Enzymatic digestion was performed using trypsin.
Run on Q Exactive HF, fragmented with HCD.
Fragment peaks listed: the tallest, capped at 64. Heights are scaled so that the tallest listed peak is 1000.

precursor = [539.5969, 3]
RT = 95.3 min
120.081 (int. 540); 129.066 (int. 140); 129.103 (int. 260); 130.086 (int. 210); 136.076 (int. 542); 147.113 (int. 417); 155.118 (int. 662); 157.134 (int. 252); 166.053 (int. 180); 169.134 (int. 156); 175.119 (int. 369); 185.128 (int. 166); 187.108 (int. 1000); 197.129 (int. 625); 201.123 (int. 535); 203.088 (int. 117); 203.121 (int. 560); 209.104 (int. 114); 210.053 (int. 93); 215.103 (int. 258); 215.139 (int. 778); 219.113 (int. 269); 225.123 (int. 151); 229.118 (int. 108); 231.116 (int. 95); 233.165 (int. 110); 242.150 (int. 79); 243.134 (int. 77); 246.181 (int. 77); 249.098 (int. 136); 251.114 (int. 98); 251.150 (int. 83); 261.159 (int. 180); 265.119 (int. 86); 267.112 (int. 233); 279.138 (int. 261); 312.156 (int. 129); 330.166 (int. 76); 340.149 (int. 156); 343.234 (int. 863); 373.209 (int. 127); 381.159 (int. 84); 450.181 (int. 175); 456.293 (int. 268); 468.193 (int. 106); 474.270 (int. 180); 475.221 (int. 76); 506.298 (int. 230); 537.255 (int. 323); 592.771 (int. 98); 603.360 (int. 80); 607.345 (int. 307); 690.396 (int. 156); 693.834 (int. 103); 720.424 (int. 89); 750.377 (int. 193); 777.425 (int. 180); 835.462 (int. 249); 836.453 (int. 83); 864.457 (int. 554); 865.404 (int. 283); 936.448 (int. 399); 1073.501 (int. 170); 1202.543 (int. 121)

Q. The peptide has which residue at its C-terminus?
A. The residue is arginine (R).

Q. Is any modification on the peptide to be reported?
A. Nope.

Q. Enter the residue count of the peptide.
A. 14 amino acid residues.

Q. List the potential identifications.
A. VMAIEHADFEGIER
Reliability: very high
Lower-ranked matches: none in contention

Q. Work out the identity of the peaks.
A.
203.121 a2
120.081 imm(F)
936.448 y8
175.119 y1
537.255 y9^2
865.404 y7
750.377 y6
474.270 y4
1073.501 y9
1202.543 y10
693.834 y12^2
592.771 y10-18^2
231.116 b2

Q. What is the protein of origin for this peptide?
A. T-complex protein 1 subunit beta (cct-2, P47207, Caenorhabditis elegans), residues 303 to 316.